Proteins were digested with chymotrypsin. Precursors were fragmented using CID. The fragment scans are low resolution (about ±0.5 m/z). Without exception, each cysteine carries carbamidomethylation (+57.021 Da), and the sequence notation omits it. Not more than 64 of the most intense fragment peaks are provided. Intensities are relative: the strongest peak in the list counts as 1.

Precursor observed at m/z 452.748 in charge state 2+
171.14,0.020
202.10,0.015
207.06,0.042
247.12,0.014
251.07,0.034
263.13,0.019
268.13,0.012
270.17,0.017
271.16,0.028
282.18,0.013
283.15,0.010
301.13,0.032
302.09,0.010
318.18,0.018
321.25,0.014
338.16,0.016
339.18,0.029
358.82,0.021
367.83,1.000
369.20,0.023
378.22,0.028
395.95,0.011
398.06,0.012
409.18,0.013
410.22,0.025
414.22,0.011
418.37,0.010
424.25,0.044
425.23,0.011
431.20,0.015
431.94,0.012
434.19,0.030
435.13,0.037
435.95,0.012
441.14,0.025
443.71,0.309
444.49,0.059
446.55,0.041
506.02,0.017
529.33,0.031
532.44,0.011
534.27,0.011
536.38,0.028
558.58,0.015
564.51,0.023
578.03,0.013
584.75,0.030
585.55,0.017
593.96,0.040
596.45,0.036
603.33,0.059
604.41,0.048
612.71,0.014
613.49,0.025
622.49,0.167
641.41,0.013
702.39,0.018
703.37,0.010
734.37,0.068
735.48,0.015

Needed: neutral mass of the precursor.
The expression (m/z − 1.00728) × 2 evaluates to 903.481 Da.

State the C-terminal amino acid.
Tyrosine (Y)

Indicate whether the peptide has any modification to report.
No, none.

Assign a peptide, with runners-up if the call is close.
GLPTPRTY
Reliability: almost certain
Runners-up: none found

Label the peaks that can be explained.
171.14,b2
367.83,y6 2+
369.20,b4
443.71,parent-H2O 2+
536.38,y4
622.49,b6
734.37,y6
735.48,y6 M+1

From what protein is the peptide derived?
Phosphatidylcholine-sterol acyltransferase (LCAT, P04180), residues 342 to 349.